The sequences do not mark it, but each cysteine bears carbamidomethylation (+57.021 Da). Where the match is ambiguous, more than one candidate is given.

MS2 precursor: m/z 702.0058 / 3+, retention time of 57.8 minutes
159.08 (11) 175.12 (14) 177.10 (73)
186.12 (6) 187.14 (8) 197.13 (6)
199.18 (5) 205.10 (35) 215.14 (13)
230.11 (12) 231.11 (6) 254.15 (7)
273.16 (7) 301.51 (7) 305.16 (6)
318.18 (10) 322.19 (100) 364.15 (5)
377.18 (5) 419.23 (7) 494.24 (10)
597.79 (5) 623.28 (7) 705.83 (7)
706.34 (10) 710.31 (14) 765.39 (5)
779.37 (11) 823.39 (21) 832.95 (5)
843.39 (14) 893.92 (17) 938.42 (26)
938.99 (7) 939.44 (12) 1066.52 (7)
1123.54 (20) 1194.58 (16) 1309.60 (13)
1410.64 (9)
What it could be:
- GFLTGAFTDAGKDLSEGDFR, probability 99%
Modified residues: none; Precursor mass error: +2.2 ppm; Cleavages seen: 16 of 19; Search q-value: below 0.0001; Order not fixed by the main ion series: G1-F2, G5-A6, G17-D18
Interpreted peaks: y1 at 175.12 | y2 at 322.19 | y4 at 494.24 | y5 at 623.28 | y6 at 710.31 | y7 at 823.39 | y8 at 938.42 | y9 at 1066.52 | y10 at 1123.54 | y11 at 1194.58 | y11^2 at 597.79 | y12 at 1309.60 | y13 at 1410.64 | y13^2 at 705.83 | y14^2 at 779.37 | y16^2 at 843.39 | y17^2 at 893.92 | b2 at 205.10 | b3 at 318.18 | b4 at 419.23 | y2-NH3 at 305.16 | a2 at 177.10 | int TG at 159.08 | int GK at 186.12 | int LT-CO at 187.14 | int LT-H2O at 197.13 | int LT at 215.14 | int TGA at 230.11 | int FTD at 364.15 | int TGAF at 377.18

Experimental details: The sample was prepared from Streptomyces peucetius subsp. caesius. enzyme=trypsin. Spectra from Q Exactive HF, fragmentation method HCD.